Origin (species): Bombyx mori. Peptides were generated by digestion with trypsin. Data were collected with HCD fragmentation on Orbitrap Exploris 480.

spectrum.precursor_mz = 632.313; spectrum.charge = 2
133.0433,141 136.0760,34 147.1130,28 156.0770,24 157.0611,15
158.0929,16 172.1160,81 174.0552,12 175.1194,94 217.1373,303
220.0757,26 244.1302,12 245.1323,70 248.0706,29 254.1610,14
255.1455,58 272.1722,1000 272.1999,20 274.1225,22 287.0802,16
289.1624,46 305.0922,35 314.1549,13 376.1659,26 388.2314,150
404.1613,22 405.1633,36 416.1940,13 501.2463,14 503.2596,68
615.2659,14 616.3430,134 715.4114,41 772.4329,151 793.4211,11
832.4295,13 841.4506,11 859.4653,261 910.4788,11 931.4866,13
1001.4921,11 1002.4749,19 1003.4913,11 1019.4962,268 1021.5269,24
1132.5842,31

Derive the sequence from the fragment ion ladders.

The neutral mass of the precursor (m/z 632.313, 2+) is 1262.611 Da.

y ladder as read from the C-terminus, with water plus a proton (19.018) as the base:
y1 175.1194: +156.1016 = R
y 289.1624: +114.0430 = a gap consistent with N, or G + G
y 388.2314: +99.0690 = V
y 503.2596: +115.0282 = D
y 616.3430: +113.0834 = L/I
y 715.4114: +99.0684 = V
y 772.4329: +57.0215 = G
y 859.4653: +87.0324 = S
y 1019.4962: +160.0309 = C(+57.02)
y 1132.5842: +113.0880 = L/I
The gap from the last y ion to the whole peptide (MH+) is 131.03, which corresponds to M

The b-ion series, read from the N-terminus, with a start of 1.007 (one proton):
b2 245.1323: +244.1250 = a gap consistent with F + P, or L/I + M
b3 405.1633: +160.0310 = C(+57.02)

Combined: MLC[Carbamidomethyl]SGVLDV(114.0430 Da)R. These steps give only the mass of each gap. Each L may be isoleucine.

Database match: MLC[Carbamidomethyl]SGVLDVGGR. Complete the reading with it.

GG accounts for the 114.0430 gap (calc. 114.043).
Whole peptide: calculated 1262.611 Da, measured 1262.611.

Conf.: almost certain, 99%
Matched peaks:
m/z 133.0433: C(cam) immonium
m/z 158.0929: y1-NH3
m/z 175.1194: y1
m/z 217.1373: a2
m/z 220.0757: internal-C[Carbamidomethyl]S-CO
m/z 244.1302: internal-SGV
m/z 245.1323: b2
m/z 248.0706: internal-C[Carbamidomethyl]S
m/z 274.1225: internal-LC[Carbamidomethyl]
m/z 287.0802: internal-C[Carbamidomethyl]SG-H2O
m/z 289.1624: y3
m/z 305.0922: internal-C[Carbamidomethyl]SG
m/z 388.2314: y4
m/z 404.1613: internal-C[Carbamidomethyl]SGV
m/z 405.1633: b3
m/z 501.2463: y10-H2O++
m/z 503.2596: y5
m/z 616.3430: y6
m/z 715.4114: y7
m/z 772.4329: y8
m/z 841.4506: y9-H2O
m/z 859.4653: y9
m/z 1001.4921: y10-H2O
m/z 1002.4749: y10-NH3
m/z 1019.4962: y10
m/z 1132.5842: y11